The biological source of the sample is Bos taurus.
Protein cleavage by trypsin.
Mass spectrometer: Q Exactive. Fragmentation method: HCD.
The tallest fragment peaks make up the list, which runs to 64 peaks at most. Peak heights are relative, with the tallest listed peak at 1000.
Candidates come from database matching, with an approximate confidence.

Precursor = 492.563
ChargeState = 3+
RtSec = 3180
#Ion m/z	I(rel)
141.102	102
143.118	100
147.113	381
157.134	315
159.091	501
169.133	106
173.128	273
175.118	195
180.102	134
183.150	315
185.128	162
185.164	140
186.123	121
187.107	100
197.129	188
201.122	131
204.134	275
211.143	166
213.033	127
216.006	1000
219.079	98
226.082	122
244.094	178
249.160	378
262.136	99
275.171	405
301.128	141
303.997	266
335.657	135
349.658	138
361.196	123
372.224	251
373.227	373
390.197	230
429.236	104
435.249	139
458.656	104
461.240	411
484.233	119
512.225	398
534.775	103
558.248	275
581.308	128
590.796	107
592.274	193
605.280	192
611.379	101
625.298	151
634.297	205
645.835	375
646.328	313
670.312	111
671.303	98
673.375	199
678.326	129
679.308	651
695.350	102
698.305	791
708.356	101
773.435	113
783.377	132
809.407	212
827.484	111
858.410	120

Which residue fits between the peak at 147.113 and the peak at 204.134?
The match is glycine (G): gap 57.021, residue mass 57.021.

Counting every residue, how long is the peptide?
Its length is 14 residues.

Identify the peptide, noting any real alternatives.
HYGPGWVSMAN[+0.9840]AGK
Reliability: 99%

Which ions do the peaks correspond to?
698.31  b6
679.31  y7
159.09  imm(W)
461.24  y5
275.17  y3
512.23  b5
147.11  y1
204.13  y2
390.20  y4
592.27  y6
244.09  int(N[+0.9840]AG)
301.13  b2
349.66  b6^2
186.12  y2-H2O
484.23  a5
670.31  a6
187.11  y2-NH3

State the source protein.
Peptidyl-prolyl cis-trans isomerase B (PPIB, P80311), residues 132 to 145 (shared; other genes: 1).

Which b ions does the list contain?
b2, b5 and b6.

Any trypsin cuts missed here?
Zero.

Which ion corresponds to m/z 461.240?
Peak m/z 461.240 -> y5: the last 5 residues (ANAGK), charge 1+.